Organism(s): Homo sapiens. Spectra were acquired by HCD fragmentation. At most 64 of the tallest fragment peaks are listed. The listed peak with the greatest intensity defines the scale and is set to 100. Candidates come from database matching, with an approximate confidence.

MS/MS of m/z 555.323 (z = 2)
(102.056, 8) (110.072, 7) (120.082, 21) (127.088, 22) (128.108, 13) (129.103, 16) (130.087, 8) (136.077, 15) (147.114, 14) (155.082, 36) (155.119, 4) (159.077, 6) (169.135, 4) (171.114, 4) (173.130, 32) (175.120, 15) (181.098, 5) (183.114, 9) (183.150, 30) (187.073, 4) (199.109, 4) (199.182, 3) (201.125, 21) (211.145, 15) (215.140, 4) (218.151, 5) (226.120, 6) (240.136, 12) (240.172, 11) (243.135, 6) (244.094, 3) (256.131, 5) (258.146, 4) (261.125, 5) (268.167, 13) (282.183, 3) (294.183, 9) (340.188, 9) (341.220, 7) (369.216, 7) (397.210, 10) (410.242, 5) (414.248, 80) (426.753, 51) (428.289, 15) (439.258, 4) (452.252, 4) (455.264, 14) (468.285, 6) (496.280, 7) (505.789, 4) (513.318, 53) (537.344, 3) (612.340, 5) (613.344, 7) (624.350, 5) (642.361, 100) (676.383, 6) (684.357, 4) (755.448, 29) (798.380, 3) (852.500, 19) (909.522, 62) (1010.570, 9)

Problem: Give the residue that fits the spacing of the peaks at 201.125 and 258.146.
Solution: The separation is 57.021, consistent with glycine (G) at residue mass 57.021.

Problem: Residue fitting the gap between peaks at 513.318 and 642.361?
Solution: Delta = 129.043; match: glutamate (E) (residue mass 129.043).

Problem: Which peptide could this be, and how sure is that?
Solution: VTGPIEVPAAR, probability 99%

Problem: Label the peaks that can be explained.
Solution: 175.120 y1 | 414.248 y4 | 513.318 y5 | 642.361 y6 | 755.448 y7 | 852.500 y8 | 426.753 y8(2+) | 909.522 y9 | 455.264 y9(2+) | 1010.570 y10 | 505.789 y10(2+) | 201.125 b2 | 258.146 b3 | 468.285 b5 | 624.350 y6-18 | 183.114 b2-18 | 240.136 b3-18 | 173.130 a2 | 127.088 int. GP-28 | 155.082 int. GP | 159.077 int. TG | 183.150 int. PI-28 | 211.145 int. PI | 215.140 int. IE-28 | 243.135 int. IE | 256.131 int. TGP | 268.167 int. GPI | 340.188 int. PIE | 369.216 int. TGPI | 397.210 int. GPIE | 439.258 int. PIEV | 102.056 immonium E